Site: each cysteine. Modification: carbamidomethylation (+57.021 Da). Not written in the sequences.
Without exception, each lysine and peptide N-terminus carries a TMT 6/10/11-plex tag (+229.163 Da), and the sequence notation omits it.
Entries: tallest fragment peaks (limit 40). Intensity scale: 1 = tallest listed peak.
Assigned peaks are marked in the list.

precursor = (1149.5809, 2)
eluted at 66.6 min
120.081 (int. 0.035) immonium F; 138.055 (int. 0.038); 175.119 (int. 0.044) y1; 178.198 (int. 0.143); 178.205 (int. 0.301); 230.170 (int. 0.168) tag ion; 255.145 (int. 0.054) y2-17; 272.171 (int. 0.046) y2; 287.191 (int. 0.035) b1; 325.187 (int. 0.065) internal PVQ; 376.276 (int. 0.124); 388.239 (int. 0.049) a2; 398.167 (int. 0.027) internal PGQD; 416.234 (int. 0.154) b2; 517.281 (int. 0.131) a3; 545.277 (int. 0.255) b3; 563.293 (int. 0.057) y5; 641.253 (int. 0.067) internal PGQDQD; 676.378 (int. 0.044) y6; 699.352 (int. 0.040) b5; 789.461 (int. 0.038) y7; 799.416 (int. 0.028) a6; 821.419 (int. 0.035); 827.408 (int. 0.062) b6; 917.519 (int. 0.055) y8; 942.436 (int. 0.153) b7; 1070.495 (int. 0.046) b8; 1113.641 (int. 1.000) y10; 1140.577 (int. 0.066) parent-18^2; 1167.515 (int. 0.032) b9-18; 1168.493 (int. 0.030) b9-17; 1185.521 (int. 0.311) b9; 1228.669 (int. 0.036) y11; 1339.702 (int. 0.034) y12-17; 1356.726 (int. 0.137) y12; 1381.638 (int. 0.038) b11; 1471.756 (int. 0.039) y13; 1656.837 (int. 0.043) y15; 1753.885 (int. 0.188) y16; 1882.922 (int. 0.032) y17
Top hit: GEEPGQDQDPVQLLSGFPR
Chance of being right: 0.99
Mods: only the fixed ones; Molecular formula: C97[13C]4H157N26[15N]O34; Calculated monoisotopic mass: 2297.1491 Da; Error: -0.8 ppm; Bonds covered: 15 of 18; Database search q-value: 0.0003; Species: Mus musculus; Neutral mass: 2297.147 Da

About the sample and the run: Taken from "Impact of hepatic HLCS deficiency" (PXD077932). The sample was sourced from Mus musculus. Experimental condition: run type: fraction series; material: liver; genotype: Hlcs floxed; time: 24 h fasted; tmt mix: eGFP-injected control and iCre-injected Hlcs liver knockout; fraction: 17. The proteins underwent trypsin digestion. Fragmentation by HCD; spectra measured on Orbitrap Fusion Lumos.